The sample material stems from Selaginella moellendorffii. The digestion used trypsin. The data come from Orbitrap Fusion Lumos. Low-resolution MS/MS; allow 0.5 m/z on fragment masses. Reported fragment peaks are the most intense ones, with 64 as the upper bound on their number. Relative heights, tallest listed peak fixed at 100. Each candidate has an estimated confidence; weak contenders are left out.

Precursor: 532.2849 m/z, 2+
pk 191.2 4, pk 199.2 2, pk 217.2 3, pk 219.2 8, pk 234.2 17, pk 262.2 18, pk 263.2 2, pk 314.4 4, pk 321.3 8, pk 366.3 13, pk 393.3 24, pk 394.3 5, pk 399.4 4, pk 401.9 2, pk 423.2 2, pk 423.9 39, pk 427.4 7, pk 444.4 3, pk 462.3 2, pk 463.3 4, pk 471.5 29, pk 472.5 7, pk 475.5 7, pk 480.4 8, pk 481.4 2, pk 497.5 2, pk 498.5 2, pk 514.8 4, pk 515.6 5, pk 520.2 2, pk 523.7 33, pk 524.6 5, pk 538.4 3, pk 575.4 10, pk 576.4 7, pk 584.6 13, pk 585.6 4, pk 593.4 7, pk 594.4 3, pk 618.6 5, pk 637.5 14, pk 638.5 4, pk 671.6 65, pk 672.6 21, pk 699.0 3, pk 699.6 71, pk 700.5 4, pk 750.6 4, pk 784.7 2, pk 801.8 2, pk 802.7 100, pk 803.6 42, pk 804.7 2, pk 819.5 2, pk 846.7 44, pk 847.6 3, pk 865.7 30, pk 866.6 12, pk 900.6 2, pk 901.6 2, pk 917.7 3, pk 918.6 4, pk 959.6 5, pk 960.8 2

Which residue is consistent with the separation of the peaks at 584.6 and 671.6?
gap=87.0; residue=serine (S); residue mass=87.0

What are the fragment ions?
y4+ at 471.5, y5+ at 584.6, y6+ at 671.6, y7+ at 802.7, y8++ at 475.5, b2+ at 262.2, b3+ at 393.3, b4+ at 480.4, b5+ at 593.4, b8+ at 917.7, b4-H2O+ at 462.3, b4-NH3+ at 463.3, b5-H2O+ at 575.4, b8-NH3+ at 900.6, a2+ at 234.2, parent-H2O++ at 523.7, b3+ iso1 at 394.3, y4+ iso1 at 472.5, b4+ iso1 at 481.4, y5+ iso1 at 585.6, b5+ iso1 at 594.4, y6+ iso1 at 672.6, y7+ iso1 at 803.6, b8-NH3+ iso1 at 901.6

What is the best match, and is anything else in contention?
NFMSLPNIK
Match probability: 99%

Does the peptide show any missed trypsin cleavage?
No.

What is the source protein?
Ribulose bisphosphate carboxylase/oxygenase activase, chloroplastic (SELMODRAFT_445595, D8SJU9), residues 152 to 160 (other genes whose proteins hold it: 1).

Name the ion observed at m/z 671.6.
m/z 671.6 is y6+: the last 6 residues (SLPNIK), charge 1+.